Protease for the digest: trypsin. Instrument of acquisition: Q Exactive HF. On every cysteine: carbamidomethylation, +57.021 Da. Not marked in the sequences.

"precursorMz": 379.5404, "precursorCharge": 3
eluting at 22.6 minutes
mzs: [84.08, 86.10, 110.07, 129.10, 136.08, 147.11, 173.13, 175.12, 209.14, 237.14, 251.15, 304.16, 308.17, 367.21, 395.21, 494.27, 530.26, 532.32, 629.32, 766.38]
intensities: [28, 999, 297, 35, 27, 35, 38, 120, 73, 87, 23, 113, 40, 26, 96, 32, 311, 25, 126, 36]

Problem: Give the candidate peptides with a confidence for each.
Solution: ISGLHVPEER
Match probability: 0.99

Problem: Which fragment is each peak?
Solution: imm L/I = 86.10; imm H = 110.07; a2 = 173.13; y1 = 175.12; int. HV-CO = 209.14; int. HV = 237.14; int. LH = 251.15; y2 = 304.16; int. GLH = 308.17; y4 = 530.26; y5 = 629.32; y6 = 766.38

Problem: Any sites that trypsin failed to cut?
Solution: No missed sites.

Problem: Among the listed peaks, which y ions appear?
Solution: y1, y2, y4, y5 and y6.